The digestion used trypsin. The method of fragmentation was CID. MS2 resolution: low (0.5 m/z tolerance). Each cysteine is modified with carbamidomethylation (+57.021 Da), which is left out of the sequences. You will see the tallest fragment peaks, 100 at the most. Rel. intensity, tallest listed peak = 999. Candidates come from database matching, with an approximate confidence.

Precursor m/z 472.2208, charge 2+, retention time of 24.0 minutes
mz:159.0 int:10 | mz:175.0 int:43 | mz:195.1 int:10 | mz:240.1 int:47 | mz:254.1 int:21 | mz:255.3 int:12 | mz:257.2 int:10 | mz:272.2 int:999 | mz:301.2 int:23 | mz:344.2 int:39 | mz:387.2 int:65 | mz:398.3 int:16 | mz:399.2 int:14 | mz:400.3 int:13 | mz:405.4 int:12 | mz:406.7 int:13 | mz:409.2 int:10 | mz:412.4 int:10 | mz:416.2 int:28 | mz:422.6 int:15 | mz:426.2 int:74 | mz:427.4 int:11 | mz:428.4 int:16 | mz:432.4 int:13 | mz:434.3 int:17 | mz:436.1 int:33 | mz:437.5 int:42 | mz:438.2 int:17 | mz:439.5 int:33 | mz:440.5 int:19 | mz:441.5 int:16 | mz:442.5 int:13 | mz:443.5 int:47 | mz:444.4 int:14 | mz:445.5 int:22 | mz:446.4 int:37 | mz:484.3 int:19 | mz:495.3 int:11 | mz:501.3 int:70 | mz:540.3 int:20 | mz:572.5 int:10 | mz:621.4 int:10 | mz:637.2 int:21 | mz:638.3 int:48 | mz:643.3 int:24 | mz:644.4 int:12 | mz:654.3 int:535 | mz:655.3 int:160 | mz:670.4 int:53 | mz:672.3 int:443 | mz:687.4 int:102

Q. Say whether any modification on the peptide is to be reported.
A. No.

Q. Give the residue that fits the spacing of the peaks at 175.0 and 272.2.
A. The residue mass of proline (P) is 97.1, which matches the gap of 97.2.

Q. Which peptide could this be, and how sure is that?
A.
#1 QQWNDPR: 95%

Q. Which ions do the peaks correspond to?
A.
| m/z | ion |
|---|---|
| 175.0 | y1 |
| 240.1 | b2-NH3 |
| 254.1 | y2-H2O |
| 272.2 | y2 |
| 344.2 | y5(2+) |
| 387.2 | y3 |
| 426.2 | b3-NH3 |
| 501.3 | y4 |
| 654.3 | b5-H2O |
| 670.4 | y5-NH3 |
| 672.3 | b5 |
| 687.4 | y5 |

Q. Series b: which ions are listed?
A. b5.